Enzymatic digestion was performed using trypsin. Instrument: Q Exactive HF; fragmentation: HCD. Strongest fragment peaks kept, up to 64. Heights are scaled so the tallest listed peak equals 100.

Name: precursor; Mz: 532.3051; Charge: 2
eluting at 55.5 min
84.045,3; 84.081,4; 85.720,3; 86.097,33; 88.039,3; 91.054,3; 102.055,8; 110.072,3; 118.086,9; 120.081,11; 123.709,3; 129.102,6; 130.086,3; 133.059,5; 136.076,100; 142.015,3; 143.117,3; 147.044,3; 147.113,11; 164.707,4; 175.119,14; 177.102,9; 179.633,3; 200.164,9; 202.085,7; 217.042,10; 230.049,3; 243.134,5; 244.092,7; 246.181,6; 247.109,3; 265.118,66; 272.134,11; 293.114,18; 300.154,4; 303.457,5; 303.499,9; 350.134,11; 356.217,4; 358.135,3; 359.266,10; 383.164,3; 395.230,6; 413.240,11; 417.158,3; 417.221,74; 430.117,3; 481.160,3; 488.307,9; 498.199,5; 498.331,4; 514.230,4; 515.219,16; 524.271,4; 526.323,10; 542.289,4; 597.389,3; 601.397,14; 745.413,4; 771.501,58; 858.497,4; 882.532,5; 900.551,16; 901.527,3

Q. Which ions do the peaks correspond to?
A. 147.113 is y1 | 246.181 is y2 | 359.266 is y3 | 488.307 is y4 | 601.397 is y5 | 771.501 is y7 | 900.551 is y8 | 293.114 is b2 | 350.134 is b3 | 129.102 is y1-H2O | 130.086 is y1-NH3 | 882.532 is y8-H2O | 265.118 is a2 | 243.134 is int(LE) | 300.154 is int(EGL) | 356.217 is int(LLE) | 413.240 is int(EGLL) | 84.045 is immonium E-H2O | 84.081 is immonium K-NH3 | 86.097 is immonium L/I | 102.055 is immonium E | 136.076 is immonium Y

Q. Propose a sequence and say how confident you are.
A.
1) YEGLLELVK (0.99)

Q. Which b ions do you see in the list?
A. b2 and b3.

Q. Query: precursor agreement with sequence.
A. Compared with the calculated m/z (532.3053), the error amounts to -0.4 ppm.

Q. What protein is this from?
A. Golgi-specific brefeldin A-resistance guanine nucleotide exchange factor 1 (garz, A1Z8W8), residues 412 to 420.